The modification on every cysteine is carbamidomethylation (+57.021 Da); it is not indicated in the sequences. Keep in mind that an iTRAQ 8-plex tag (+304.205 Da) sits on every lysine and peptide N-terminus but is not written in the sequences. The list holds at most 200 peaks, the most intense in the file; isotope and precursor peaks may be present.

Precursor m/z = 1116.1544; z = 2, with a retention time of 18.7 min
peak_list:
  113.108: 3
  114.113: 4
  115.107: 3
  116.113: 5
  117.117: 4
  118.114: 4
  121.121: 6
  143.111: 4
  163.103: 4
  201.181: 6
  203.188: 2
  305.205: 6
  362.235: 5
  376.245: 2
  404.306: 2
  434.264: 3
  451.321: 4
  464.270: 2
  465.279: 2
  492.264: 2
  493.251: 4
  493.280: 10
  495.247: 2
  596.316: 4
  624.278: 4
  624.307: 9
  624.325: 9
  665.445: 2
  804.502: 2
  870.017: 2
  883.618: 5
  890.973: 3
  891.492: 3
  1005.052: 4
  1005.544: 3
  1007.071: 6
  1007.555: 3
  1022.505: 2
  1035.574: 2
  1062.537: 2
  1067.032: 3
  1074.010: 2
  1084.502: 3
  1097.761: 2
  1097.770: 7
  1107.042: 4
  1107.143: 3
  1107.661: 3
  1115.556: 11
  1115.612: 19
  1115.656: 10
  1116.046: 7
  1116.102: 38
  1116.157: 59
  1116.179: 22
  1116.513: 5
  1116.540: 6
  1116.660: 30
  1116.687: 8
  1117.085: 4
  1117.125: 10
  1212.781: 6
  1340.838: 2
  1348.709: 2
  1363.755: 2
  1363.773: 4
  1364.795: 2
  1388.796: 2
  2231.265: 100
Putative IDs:
1. GMMPGIQDTLKK (confident)
Formula: C77[13C]21H171N24[15N]3O26S2
Calculated monoisotopic mass: 2230.2946 Da
Mass error: -0.1 ppm
Intensity explained: 29%
Bonds covered: 8 of 11
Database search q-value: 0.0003
Assignments: 113.108 = reporter ion, 114.113 = reporter ion, 115.107 = reporter ion, 116.113 = reporter ion, 117.117 = reporter ion, 118.114 = reporter ion, 121.121 = reporter ion, 362.235 = b1, 451.321 = y1, 465.279 = a2, 493.280 = b2, 596.316 = a3, 624.307 = b3, 804.502 = y9 2+, 870.017 = y10 2+, 883.618 = y2, 891.492 = b6, 1097.761 = y4, 1107.143 = p-H2O 2+, 1107.661 = p-NH3 2+, 1116.157 = p 2+, 1212.781 = y5, 1340.838 = y6, 1348.709 = b10

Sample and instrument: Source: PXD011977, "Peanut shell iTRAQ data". Sample species: Arachis hypogaea. Experimental condition: run type: fraction series; material: shell; extract: high-pH reversed-phase peptide fraction; itraq channels: mixed treatment conditions. Digestion: trypsin. The instrument used was TripleTOF 5600.